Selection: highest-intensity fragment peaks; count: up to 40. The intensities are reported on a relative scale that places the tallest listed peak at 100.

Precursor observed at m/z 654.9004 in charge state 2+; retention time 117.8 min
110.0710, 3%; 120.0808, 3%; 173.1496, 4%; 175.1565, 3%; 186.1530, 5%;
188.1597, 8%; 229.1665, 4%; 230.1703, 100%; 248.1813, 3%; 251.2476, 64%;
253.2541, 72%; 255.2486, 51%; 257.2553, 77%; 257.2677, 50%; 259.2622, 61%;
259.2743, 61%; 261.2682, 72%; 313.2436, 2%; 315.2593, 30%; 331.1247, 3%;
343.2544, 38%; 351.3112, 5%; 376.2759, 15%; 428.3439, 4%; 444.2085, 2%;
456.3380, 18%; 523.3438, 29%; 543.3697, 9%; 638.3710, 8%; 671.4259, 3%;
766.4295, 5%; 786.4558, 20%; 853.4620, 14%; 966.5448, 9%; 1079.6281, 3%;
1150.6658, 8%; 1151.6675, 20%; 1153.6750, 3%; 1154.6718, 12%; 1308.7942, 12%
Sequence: (tmt)-LLSQDFK(tmt) (99%)
Mods: a TMT 6/10/11-plex tag on the N-terminus and a TMT 6/10/11-plex tag on K7
Theoretical neutral mass: 1307.7855 Da
Order taken from the database: none
Matched peaks:
110.0710, 3% <?>; 120.0808, 3% <imm(F)>; 173.1496, 4% <?>; 175.1565, 3% <?>; 186.1530, 5% <?>;
188.1597, 8% <?>; 229.1665, 4% <?>; 230.1703, 100% <tag ion>; 248.1813, 3% <?>; 251.2476, 64% <?>;
253.2541, 72% <?>; 255.2486, 51% <?>; 257.2553, 77% <?>; 257.2677, 50% <?>; 259.2622, 61% <?>;
259.2743, 61% <?>; 261.2682, 72% <?>; 313.2436, 2% <?>; 315.2593, 30% <a1>; 331.1247, 3% <int SQD>;
343.2544, 38% <b1>; 351.3112, 5% <?>; 376.2759, 15% <y1>; 428.3439, 4% <a2>; 444.2085, 2% <int LSQD>;
456.3380, 18% <b2>; 523.3438, 29% <y2>; 543.3697, 9% <b3>; 638.3710, 8% <y3>; 671.4259, 3% <b4>;
766.4295, 5% <y4>; 786.4558, 20% <b5>; 853.4620, 14% <y5>; 966.5448, 9% <y6>; 1079.6281, 3% <?>;
1150.6658, 8% <?>; 1151.6675, 20% <?>; 1153.6750, 3% <?>; 1154.6718, 12% <?>; 1308.7942, 12% <precursor>

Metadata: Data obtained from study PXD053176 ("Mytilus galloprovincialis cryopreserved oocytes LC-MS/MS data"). Organism: Mytilus galloprovincialis. Recorded for this sample: material: oocytes; multiplexed conditions: seawater control, DMSO 1.5 M, ethylene glycol 1.5 M, each cryoprotectant with flash freezing or monitored slow freezing; fraction: 6. Enzymatic digestion was performed using trypsin. Tandem mass spectra were obtained on LTQ Orbitrap Elite.